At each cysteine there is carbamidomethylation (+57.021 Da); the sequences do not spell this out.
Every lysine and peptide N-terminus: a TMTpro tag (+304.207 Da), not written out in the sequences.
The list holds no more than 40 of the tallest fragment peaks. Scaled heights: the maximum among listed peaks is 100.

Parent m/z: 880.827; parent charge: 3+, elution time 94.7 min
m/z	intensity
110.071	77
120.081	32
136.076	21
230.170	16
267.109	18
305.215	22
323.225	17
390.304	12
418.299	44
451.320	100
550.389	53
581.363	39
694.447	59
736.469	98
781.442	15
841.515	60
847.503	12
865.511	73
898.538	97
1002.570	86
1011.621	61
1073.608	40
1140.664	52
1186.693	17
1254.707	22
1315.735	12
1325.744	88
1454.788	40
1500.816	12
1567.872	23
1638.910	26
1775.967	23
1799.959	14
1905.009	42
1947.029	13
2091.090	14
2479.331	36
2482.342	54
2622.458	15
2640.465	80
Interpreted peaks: 451.320 (y1), 550.389 (y2), 736.469 (y3), 865.511 (y4), 1002.570 (y5), 1073.608 (y6), 1186.693 (y7), 1315.735 (y8), 1500.816 (y10), 1799.959 (y13), 1947.029 (y14), 418.299 (b1), 581.363 (b2), 694.447 (b3), 841.515 (b4), 898.538 (b5), 1011.621 (b6), 1140.664 (b7), 1254.707 (b8), 1325.744 (b9), 1454.788 (b10), 1567.872 (b11), 1638.910 (b12), 1775.967 (b13), 1905.009 (b14), 2091.090 (b15), 847.503 (y4-18), 390.304 (a1), 2640.465 (precursor), 267.109 (internal HE), 110.071 (imm. H), 120.081 (imm. F), 136.076 (imm. Y), 305.215 (intact tag)
ID: LYLFGLENAELAHEWVK
Confidence in the match: 0.99
Next best: none in contention
Mods: only the fixed ones
Molecular formula: C113[13C]14H192N24[15N]4O32
Theoretical neutral mass: 2639.4609 Da
Cleavages seen: 16 of 16

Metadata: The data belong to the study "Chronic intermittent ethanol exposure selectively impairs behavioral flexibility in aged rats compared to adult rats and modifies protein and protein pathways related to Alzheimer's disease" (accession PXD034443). Source organism: Rattus norvegicus. Recorded for this sample: material: hippocampus; time: aged (70 weeks old at start); tmt mix: ethanol gavage and water gavage rats; fraction: 13. Protease used: trypsin. MS used: Q Exactive HF.